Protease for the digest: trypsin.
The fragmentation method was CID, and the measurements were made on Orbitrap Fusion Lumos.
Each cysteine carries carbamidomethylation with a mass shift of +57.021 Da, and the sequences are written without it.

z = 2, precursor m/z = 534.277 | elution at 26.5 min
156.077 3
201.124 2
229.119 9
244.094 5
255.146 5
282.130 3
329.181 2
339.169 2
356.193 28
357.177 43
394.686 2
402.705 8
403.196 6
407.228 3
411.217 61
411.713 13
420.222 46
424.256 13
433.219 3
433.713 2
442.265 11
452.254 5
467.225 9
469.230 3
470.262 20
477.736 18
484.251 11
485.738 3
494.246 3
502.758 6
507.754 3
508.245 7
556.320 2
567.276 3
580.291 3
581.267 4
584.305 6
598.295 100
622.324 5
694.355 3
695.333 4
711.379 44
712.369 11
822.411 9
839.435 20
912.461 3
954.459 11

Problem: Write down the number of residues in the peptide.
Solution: The peptide has 9 residues.

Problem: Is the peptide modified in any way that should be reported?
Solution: No, none to report.

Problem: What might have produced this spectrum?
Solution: IDQINQTVH (99%)

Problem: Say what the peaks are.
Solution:
ion	m/z
y5	598.295
y7-H2O^2+	411.217
y7^2+	420.222
y6	711.379
b3	357.177
y3	356.193
b4	470.262
y7	839.435
y8^2+	477.736
y7-NH3^2+	411.713
a4	442.265
b6	712.369
y4	484.251
y8	954.459
b2	229.119
y7-NH3	822.411
y4-NH3	467.225
b5	584.305
y2	255.146
DQ internal	244.094
b4-H2O	452.254
b6-NH3	695.333
y5-NH3	581.267
b6-H2O	694.355
b5-NH3	567.276
y1	156.077
a3	329.181
b3-H2O	339.169
a2	201.124

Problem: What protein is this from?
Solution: Eukaryotic translation initiation factor 3 subunit M (PF3D7_0418200, Q8I1Q5), residues 381 to 389.

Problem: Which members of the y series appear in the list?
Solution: y1, y2, y3, y4, y5, y6, y7 and y8.

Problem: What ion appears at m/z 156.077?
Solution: At m/z 156.077: y1, corresponding to the last residue (H), charge 1+.

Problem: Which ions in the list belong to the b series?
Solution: b2, b3, b4, b5 and b6.